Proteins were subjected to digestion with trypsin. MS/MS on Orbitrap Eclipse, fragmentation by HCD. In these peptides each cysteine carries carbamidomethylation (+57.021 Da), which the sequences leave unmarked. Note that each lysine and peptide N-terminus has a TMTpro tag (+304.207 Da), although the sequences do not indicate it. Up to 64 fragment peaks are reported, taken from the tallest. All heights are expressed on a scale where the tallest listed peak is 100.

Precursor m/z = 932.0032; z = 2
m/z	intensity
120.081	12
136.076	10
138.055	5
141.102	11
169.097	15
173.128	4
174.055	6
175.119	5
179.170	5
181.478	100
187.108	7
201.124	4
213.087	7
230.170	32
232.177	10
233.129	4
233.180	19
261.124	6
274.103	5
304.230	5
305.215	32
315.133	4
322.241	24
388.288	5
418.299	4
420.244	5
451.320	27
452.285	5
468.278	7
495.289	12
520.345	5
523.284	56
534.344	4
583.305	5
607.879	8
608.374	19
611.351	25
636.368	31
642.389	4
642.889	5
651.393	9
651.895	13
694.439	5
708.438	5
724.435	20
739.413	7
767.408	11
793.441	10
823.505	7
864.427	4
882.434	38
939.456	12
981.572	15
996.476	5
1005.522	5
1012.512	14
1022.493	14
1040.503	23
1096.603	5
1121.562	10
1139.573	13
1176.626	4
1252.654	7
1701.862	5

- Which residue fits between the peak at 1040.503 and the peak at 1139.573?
  Here the gap is 99.070, a match for valine (V) with its residue mass of 99.068.

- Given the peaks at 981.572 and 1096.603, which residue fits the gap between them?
  The difference is 115.031, which corresponds to aspartate (D), residue mass 115.027.

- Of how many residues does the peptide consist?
  It has 10 residues.

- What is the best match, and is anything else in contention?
  W(diox)LMDGTVLCK (confidence 90%)

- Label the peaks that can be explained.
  [(451.32, "y(1)"), (611.35, "y(2)"), (724.44, "y(3)"), (823.51, "y(4)"), (981.57, "y(6)"), (1096.60, "y(7)"), (523.28, "b(1)"), (636.37, "b(2)"), (767.41, "b(3)"), (882.43, "b(4)"), (939.46, "b(5)"), (1040.50, "b(6)"), (1139.57, "b(7)"), (1252.65, "b(8)"), (864.43, "b(4)-H2O"), (1022.49, "b(6)-H2O"), (1121.56, "b(7)-H2O"), (495.29, "a(1)"), (608.37, "a(2)"), (739.41, "a(3)"), (1012.51, "a(6)"), (173.13, "int TV-CO"), (201.12, "int TV"), (274.10, "int DGT"), (305.22, "intact tag")]

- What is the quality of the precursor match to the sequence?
  Theoretical m/z = 932.0036, thus error = -0.5 ppm.